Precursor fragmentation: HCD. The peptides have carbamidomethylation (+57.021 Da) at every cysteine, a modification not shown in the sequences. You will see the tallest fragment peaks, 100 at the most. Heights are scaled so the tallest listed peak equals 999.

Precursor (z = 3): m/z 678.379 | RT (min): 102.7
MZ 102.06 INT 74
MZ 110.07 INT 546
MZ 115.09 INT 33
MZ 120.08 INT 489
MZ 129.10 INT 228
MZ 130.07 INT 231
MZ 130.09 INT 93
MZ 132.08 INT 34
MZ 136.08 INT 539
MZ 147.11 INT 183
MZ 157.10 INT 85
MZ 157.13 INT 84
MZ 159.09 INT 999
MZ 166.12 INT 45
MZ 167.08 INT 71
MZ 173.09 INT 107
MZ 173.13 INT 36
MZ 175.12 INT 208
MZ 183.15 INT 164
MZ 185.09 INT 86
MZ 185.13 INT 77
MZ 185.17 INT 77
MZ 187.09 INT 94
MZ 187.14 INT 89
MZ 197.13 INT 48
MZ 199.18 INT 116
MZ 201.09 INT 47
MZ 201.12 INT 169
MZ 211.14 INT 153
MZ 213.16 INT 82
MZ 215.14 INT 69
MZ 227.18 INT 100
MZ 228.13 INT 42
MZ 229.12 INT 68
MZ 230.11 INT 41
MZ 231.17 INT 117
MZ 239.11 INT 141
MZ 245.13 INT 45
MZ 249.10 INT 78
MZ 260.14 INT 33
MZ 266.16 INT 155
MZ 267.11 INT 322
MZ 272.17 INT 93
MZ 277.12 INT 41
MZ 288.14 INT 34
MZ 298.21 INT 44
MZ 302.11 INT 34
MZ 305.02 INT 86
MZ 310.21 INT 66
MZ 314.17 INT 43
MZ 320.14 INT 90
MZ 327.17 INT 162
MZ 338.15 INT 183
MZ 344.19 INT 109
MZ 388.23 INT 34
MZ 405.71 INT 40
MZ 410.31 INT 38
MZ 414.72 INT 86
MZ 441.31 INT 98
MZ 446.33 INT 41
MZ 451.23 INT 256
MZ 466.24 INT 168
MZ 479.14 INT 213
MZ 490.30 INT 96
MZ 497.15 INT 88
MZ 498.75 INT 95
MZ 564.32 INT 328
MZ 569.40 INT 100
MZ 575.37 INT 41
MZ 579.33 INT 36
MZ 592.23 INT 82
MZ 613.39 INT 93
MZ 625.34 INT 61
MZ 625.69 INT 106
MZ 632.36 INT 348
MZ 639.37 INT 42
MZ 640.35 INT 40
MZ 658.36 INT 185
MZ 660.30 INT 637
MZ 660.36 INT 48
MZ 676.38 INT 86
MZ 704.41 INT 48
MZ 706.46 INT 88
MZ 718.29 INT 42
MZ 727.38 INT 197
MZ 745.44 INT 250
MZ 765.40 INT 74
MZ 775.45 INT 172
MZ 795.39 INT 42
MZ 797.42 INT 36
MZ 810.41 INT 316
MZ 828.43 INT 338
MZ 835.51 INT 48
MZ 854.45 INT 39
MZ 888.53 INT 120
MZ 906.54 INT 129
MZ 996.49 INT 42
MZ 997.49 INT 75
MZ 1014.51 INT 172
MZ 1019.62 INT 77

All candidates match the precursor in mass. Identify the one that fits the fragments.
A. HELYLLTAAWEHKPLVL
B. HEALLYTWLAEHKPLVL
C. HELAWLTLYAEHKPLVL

Result: B, HEALLYTWLAEHKPLVL.

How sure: near certain
Peak labels: 102.06 immonium E, 110.07 immonium H, 136.08 immonium Y, 157.13 internal AL-28, 159.09 immonium W, 173.09 internal EA-28, 183.15 internal PL-28, 185.13 internal AL, 199.18 internal LL-28, 201.09 internal EA, 211.14 internal PL, 213.16 y2-18, 227.18 internal LL, 231.17 y2, 239.11 a2, 249.10 b2-18, 260.14 internal TW-28, 266.16 internal HK, 267.11 b2, 288.14 internal TW, 298.21 internal ALL, 310.21 internal PLV, 314.17 internal EAL, 320.14 b3-18, 338.15 b3, 405.71 b7-18(2+), 414.72 b7(2+), 441.31 y4, 451.23 b4, 466.24 internal AEHK, 498.75 b8-18(2+), 564.32 b5, 569.40 y5, 706.46 y6, 727.38 b6, 810.41 b7-18, 828.43 b7, 835.51 y7, 888.53 y8-18, 906.54 y8, 996.49 b8-18, 1014.51 b8, 1019.62 y9